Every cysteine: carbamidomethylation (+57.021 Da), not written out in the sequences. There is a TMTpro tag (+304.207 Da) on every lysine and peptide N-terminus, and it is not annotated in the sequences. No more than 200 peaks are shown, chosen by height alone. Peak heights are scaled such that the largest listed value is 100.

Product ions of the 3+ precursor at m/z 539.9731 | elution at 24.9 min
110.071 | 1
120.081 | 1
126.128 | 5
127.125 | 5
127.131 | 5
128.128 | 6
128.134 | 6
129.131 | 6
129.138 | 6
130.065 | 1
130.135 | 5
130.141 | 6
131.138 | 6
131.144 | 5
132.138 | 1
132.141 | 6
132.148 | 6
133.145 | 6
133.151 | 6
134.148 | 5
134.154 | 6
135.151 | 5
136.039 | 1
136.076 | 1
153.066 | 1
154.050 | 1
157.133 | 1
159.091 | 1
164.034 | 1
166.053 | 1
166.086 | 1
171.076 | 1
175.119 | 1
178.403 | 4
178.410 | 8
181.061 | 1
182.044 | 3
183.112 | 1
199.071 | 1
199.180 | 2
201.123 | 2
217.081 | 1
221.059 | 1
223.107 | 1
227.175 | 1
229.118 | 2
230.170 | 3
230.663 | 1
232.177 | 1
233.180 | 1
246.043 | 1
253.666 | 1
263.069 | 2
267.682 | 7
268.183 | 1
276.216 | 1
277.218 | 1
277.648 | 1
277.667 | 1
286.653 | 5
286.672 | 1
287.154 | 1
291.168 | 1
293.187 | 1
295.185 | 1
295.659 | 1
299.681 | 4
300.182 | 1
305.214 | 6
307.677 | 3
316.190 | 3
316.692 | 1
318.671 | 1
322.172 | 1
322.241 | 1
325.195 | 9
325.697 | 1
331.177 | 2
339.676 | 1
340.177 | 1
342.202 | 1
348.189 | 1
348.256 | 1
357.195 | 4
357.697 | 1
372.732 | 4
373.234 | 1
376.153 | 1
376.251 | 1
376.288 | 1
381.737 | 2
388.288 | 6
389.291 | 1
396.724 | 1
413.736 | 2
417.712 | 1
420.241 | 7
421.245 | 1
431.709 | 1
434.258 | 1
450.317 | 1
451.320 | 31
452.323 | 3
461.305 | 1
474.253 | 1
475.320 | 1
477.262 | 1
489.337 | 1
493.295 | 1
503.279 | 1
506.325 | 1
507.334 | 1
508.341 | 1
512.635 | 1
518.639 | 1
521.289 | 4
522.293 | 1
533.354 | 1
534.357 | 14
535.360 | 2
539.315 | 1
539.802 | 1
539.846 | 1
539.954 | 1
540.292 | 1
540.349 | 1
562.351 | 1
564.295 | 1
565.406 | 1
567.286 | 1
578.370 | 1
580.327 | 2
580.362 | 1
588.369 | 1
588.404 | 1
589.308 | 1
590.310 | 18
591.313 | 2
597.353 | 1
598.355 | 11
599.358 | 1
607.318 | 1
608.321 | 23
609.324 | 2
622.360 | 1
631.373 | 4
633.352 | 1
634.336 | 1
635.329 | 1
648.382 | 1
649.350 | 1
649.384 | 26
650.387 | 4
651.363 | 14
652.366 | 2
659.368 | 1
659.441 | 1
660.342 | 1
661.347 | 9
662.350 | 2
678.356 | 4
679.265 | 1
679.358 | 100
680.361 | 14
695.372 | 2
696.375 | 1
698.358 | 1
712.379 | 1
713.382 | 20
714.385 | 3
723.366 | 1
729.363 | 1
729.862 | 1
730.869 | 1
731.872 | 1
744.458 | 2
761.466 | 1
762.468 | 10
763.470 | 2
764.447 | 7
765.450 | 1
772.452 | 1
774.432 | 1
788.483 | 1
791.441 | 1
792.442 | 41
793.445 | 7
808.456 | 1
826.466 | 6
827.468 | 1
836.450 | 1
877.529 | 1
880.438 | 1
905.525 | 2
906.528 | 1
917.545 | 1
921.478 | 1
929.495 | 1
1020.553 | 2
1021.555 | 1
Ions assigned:
y1 +K: 451.320
y2 +M(ox): 598.355
y2(2+): 299.681
y3 +D: 713.382
y3(2+): 357.195
y4 +L: 826.466
y4(2+): 413.736
b1 +D: 420.241
b2 +T: 521.289
b3 +S: 608.321
b4 +A: 679.358
b5 +I: 792.442
b6 +L: 905.525
b7 +D: 1020.553
y2-CH4SO: 534.357
y2-CH4SO(2+): 267.682
y2-NH3(2+): 291.168
y3-CH4SO: 649.384
y3-H2O: 695.372
y3-CH4SO(2+): 325.195
y3-H2O(2+): 348.189
y4-CH4SO: 762.468
y4-H2O: 808.456
y4-CH4SO(2+): 381.737
b2-H2O: 503.279
b3-H2O: 590.310
b4-H2O: 661.347
b5-H2O: 774.432
a2: 493.295
a3: 580.327
a4: 651.363
a5: 764.447
a6: 877.529
precursor-CH4SO(3+): 518.639
internal-IL-CO: 199.180
internal-LD-CO: 201.123
internal-IL: 227.175
internal-LD: 229.118
internal-DM(ox): 263.069
internal-ILD: 342.202
internal-LDM(ox): 376.153
tag ion: 305.214
reporter: 126.128
reporter: 127.125
reporter: 127.131
reporter: 128.128
reporter: 128.134
reporter: 129.131
reporter: 129.138
reporter: 130.135
reporter: 130.141
reporter: 131.138
reporter: 131.144
reporter: 132.138
reporter: 132.141
reporter: 132.148
reporter: 133.145
reporter: 133.151
reporter: 134.148
reporter: 134.154
reporter: 135.151
y2-CH4SO(2+) iso1: 268.183
y2(2+) iso1: 300.182
y3-CH4SO(2+) iso1: 325.697
y3(2+) iso1: 357.697
b1 iso1: 421.245
y1 iso1: 452.323
b2 iso1: 522.293
y2-CH4SO iso1: 535.360
b3-H2O iso1: 591.313
y2 iso1: 599.358
b3 iso1: 609.324
y3-CH4SO iso1: 650.387
a4 iso1: 652.366
b4-H2O iso1: 662.350
b4 iso1: 680.361
y3-H2O iso1: 696.375
y3 iso1: 714.385
y4-CH4SO iso1: 763.470
a5 iso1: 765.450
b5 iso1: 793.445
y4 iso1: 827.468
b6 iso1: 906.528
b7 iso1: 1021.555
Best match: DTSAILDM(ox)K (99%)
PTMs: oxidation on M8
Formula: C57[13C]14H122N12[15N]4O23S
Monoisotopic mass: 1616.8941 Da
Precursor mass error: +2.1 ppm
Matched intensity: 82%
Bonds covered: 8 of 8
Organism: Homo sapiens
Measured neutral mass: 1616.897 Da

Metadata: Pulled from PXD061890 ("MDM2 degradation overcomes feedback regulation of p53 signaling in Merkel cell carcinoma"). The biological material was derived from Homo sapiens. Proteins were proteolysed with trypsin. Instrument: Orbitrap Fusion Lumos, HCD.